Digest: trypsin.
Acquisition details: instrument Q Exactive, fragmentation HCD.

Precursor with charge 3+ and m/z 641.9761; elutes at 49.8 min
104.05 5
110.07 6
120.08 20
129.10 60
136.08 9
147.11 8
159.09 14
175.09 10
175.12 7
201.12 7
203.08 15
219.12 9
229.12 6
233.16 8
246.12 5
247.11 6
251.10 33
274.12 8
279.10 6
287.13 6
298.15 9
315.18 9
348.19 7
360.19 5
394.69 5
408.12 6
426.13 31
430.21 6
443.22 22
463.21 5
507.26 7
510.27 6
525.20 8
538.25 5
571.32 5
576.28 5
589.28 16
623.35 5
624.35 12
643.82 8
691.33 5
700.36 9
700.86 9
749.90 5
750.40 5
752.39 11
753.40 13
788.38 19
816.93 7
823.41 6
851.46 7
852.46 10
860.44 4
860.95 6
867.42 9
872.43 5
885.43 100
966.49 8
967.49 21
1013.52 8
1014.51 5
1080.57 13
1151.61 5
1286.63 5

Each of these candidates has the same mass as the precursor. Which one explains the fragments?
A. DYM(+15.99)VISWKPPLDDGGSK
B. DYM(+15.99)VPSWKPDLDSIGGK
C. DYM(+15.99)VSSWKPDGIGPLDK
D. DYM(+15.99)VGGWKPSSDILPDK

A = DYM(+15.99)VISWKPPLDDGGSK.

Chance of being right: 0.99
Interpreted peaks: 147.11 is y(1) +K | 348.19 is y(4) +GGS | 463.21 is y(5) +D | 691.33 is y(7) +LD | 788.38 is y(8) +P | 394.69 is y(8)++ | 885.43 is y(9) +P | 443.22 is y(9)++ | 1013.52 is y(10) +K | 507.26 is y(10)++ | 1286.63 is y(12) +SW | 643.82 is y(12)++ | 700.36 is y(13)++ +I | 749.90 is y(14)++ +V | 823.41 is y(15)++ +M(+15.99) | 279.10 is b(2) +DY | 426.13 is b(3) +M(+15.99) | 525.20 is b(4) +V | 129.10 is y(1)-H2O | 867.42 is y(9)-H2O | 408.12 is b(3)-H2O | 251.10 is a(2) | 201.12 is internal-IS | 219.12 is internal-M(+15.99)V-CO | 229.12 is internal-LD | 246.12 is internal-SW-CO | 247.11 is internal-M(+15.99)V | 274.12 is internal-SW | 315.18 is internal-WK | 360.19 is internal-M(+15.99)VI | 538.25 is internal-PPLDD | 104.05 is M immonium | 136.08 is Y immonium | 159.09 is W immonium | 700.86 is y(13)++ M+1 | 750.40 is y(14)++ M+1